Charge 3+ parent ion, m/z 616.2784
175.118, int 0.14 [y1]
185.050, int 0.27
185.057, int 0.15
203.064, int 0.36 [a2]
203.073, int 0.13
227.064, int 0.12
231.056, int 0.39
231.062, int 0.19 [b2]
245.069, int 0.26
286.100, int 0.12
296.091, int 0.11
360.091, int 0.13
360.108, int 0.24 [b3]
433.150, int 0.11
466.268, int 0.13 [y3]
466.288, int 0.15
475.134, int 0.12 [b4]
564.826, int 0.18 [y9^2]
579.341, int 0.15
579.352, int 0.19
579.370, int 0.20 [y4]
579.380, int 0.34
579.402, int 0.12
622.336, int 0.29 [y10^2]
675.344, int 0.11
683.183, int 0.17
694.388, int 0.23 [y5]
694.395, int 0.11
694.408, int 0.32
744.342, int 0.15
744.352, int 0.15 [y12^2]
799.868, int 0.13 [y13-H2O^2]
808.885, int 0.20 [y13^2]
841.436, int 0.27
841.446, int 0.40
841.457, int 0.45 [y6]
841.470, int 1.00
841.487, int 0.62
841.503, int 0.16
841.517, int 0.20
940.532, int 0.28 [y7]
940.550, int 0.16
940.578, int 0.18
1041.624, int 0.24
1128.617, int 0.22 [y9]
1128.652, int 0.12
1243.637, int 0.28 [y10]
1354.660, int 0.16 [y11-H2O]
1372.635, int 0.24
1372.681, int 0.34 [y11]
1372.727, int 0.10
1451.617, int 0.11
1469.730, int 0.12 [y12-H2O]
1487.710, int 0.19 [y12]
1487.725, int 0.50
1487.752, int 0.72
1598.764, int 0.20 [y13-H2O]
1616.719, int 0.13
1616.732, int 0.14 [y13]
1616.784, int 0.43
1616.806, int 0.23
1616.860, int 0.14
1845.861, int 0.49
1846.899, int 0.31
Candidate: DDEDEDSTVFDIKYR (confident)
Mods: none
Elemental formula: C78H115N19O33
Calculated monoisotopic mass: 1845.7905 Da
Precursor mass error: +12.4 ppm
Intensity explained: 32%
Bond coverage: 11 of 14
From protein: Membrane protein FAM174B (FAM174B, Q3ZCQ3)
Protein's organism: Homo sapiens
Measured neutral mass: 1845.813 Da

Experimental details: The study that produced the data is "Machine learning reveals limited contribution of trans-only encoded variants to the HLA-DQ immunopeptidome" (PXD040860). Biological source: Homo sapiens. Experimental condition: run type: fraction series; strain: IHW09075; material: HLA-homozygous B lymphoblastoid cells; medium: RPMI with 15% fetal bovine serum and sodium pyruvate; extract: HLA-DQ-bound peptides (SPVL3 antibody affinity eluate); fraction: RP-HPLC fraction 20. Measurement was carried out with no protease digestion. Tandem mass spectra were obtained on TripleTOF 5600.